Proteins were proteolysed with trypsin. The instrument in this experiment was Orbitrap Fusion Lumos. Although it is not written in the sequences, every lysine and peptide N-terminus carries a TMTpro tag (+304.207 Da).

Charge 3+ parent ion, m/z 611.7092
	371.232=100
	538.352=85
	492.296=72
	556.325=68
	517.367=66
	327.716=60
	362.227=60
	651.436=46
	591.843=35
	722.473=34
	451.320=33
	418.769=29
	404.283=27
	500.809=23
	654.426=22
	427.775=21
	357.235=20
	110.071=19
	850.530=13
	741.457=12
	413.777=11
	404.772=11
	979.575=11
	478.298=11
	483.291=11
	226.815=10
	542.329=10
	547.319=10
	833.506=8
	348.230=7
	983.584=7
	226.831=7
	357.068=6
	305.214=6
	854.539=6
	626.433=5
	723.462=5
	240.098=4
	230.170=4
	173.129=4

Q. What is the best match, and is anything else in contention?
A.
1. VLHSLEQALSK - very high

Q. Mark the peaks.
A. 110.07 imm. H | 305.21 tag ion | 327.72 b3++ | 362.23 b4-H2O++ | 371.23 b4++ | 404.28 b1 | 418.77 b5-H2O++ | 427.78 b5++ | 451.32 y1 | 483.29 b6-H2O++ | 492.30 b6++ | 517.37 b2 | 538.35 y2 | 547.32 b7-H2O++ | 556.33 b7++ | 591.84 b8++ | 626.43 a3 | 651.44 y3 | 654.43 b3 | 722.47 y4 | 741.46 b4 | 833.51 y5-NH3 | 850.53 y5 | 854.54 b5 | 979.58 y6 | 983.58 b6

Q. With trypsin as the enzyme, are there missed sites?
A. None present.

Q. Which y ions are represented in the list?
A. y1, y2, y3, y4, y5 and y6.

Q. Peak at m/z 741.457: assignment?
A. Ion b4 is the peak at m/z 741.457: the first 4 residues (VLHS), charge 1+.

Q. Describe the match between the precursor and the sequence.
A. Using the theoretical m/z of 611.7078, one obtains an error of +2.2 ppm.